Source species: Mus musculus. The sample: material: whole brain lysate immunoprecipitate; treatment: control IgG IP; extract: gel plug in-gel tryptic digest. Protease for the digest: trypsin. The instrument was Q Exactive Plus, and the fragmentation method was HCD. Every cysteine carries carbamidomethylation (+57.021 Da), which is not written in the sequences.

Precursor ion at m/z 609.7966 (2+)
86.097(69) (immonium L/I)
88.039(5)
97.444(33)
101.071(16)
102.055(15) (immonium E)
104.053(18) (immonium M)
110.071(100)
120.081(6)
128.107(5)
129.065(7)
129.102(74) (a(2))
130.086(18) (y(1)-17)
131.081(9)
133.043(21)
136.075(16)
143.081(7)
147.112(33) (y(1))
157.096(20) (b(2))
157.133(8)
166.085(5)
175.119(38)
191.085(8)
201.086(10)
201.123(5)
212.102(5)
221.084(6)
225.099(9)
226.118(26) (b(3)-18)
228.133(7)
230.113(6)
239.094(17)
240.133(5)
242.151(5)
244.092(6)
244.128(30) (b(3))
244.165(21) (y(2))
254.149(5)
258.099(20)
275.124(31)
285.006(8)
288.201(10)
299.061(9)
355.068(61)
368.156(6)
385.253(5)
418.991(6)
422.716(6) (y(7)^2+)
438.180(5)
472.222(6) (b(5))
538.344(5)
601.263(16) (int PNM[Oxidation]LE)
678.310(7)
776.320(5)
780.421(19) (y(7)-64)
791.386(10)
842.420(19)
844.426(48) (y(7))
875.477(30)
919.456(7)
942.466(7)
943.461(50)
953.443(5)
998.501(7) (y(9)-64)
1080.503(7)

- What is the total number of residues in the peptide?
  It has 11 residues.

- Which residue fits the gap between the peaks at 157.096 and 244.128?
  Subtraction gives 87.032, which matches the residue mass of serine (S) (87.032).

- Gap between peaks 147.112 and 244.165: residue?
  The gap amounts to 97.053; the matching residue is proline (P) at residue mass 97.053.

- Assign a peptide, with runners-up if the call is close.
  GVSMPNM[Oxidation]LEPK
Assignment confidence: almost certain